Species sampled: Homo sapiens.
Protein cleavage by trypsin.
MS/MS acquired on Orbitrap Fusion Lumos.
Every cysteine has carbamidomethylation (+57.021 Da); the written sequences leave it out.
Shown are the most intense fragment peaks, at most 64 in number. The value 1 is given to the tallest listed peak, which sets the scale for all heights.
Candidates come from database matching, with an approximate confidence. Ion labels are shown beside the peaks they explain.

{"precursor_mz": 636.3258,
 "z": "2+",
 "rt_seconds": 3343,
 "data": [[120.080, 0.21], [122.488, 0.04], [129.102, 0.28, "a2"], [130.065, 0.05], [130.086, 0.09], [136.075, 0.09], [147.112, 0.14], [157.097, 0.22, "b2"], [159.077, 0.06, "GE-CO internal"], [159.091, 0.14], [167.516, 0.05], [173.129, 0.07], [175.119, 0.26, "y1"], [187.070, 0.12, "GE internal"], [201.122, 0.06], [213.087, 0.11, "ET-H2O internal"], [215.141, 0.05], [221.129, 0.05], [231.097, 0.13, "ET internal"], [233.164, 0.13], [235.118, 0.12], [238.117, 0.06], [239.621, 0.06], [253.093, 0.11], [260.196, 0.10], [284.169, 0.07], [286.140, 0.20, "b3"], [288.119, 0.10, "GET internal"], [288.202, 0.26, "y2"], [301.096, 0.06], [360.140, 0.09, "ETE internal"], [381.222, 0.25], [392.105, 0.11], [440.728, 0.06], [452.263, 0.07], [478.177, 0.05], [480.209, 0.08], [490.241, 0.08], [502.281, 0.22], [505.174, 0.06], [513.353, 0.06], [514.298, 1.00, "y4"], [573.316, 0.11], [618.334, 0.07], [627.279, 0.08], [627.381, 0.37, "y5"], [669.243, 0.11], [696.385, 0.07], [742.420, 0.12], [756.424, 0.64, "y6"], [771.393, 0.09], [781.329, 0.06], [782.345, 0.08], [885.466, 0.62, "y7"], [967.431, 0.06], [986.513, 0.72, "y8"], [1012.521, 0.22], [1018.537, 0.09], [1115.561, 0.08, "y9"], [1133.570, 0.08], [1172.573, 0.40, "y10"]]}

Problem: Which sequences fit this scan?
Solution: VGETEELPEIR
Match confidence: 99%

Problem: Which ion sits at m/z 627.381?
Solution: It is y5 at m/z 627.381: the last 5 residues (LPEIR), charge 1+.

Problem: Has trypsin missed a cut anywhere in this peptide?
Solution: The peptide contains none.

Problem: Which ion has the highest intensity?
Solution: m/z: 514.298 | Ion: y4 | Description: the last 4 residues (PEIR), charge 1+

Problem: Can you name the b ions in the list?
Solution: b2 and b3.